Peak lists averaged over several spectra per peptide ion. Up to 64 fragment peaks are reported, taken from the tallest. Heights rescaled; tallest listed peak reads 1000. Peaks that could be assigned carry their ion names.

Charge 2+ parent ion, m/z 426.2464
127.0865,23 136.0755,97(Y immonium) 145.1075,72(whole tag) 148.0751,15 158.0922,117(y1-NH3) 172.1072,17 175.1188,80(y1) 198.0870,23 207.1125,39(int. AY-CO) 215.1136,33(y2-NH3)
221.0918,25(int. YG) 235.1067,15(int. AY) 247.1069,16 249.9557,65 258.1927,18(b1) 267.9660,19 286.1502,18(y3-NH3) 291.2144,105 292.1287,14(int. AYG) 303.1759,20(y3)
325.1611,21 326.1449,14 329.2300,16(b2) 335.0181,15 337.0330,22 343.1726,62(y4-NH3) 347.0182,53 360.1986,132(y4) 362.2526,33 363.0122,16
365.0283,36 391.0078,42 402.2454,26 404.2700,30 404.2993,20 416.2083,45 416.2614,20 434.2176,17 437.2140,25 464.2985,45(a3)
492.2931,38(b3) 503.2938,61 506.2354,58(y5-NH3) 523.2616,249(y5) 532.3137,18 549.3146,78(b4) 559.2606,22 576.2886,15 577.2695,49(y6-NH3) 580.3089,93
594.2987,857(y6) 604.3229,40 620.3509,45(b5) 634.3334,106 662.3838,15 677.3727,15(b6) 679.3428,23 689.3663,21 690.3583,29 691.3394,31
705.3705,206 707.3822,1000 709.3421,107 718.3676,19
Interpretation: [+144.1021]-LAYGAGR (confidence 0.99)
Molecular formula: C35[13C]3H62N11[15N]O10
Theoretical neutral mass: 850.4783 Da
Share of listed intensity explained: 46%

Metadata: Biological source: Plasmodium falciparum. MS/MS fragmentation: HCD.